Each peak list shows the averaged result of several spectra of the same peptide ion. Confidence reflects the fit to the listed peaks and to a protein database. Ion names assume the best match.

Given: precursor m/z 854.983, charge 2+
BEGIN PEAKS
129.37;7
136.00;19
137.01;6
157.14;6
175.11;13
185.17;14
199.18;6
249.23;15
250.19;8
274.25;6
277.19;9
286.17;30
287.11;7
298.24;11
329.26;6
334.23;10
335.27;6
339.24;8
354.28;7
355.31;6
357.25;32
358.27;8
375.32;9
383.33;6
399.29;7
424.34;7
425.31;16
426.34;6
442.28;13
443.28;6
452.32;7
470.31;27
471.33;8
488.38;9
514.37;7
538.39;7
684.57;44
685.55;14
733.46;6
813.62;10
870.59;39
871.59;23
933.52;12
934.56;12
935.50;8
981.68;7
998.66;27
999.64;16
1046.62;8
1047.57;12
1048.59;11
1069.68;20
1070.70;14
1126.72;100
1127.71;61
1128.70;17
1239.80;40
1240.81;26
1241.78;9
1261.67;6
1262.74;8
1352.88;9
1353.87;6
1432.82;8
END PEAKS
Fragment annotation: y1 +R = 175.11, y2 +V = 274.25, y3 +T = 375.32, y4 +L = 488.38, y6 +PV = 684.57, y7 +E = 813.62, y8 +G = 870.59, y9 +Q = 998.66, y10 +A = 1069.68, y11 +G = 1126.72, y12 +L = 1239.80, y13 +L = 1352.88, b3 +GDL = 286.17, b4 +A = 357.25, b5 +L = 470.31, y1-H2O = 157.14, y9-NH3 = 981.68, b4-H2O = 339.24, b5-H2O = 452.32, a4 = 329.26, a5 = 442.28, y6 isotope = 685.55, y8 isotope = 871.59, y9 isotope = 999.64, y10 isotope = 1070.70, y11 isotope = 1127.71, y12 isotope = 1240.81, y13 isotope = 1353.87
Call: GDLALLGAQGEPVLTVR
Match probability: 0.99
Modifications: none; Monoisotopic mass: 1707.9519 Da; Intensity explained: 66%; Residues whose order the peaks leave open: G1-L3, P12-V13

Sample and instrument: The sample derives from Zea mays. Which fragmentation method? HCD. Fragments were measured at unit resolution, so match them within 0.5 m/z.